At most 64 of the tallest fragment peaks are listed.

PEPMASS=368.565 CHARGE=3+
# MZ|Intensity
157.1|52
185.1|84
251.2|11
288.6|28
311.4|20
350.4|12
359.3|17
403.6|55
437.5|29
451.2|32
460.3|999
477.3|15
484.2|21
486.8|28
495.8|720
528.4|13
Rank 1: IALTEVWK[+8.0142]K[+8.0142] (very strong)
Modifications: a heavy SILAC label on K8 and a heavy SILAC label on K9
Calculated mass: 1102.6721 Da
Intensity explained: 94%
Protein match: Formate--tetrahydrofolate ligase (fhs, A6QHR5)
Protein positions: 403-411
Neutral mass: 1102.673 Da
Stretches of unproven order: T4-E5, V6-K9
Peak assignments:
m/z 460.3: y7++
m/z 495.8: y8++
m/z 185.1: b2+
m/z 403.6: y6++
m/z 157.1: a2+
m/z 451.2: y7-H2O++
m/z 288.6: y4++
m/z 486.8: y8-H2O++

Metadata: The sample derives from Staphylococcus aureus subsp. aureus str. Newman. The sample: strain: Newman; material: cells; medium: chemically defined medium without methionine; treatment: methionine addition after methionine deprivation; dose: 10 mM methionine. The peptides come from proteins digested with trypsin. The fragment scans are low resolution (about ±0.5 m/z).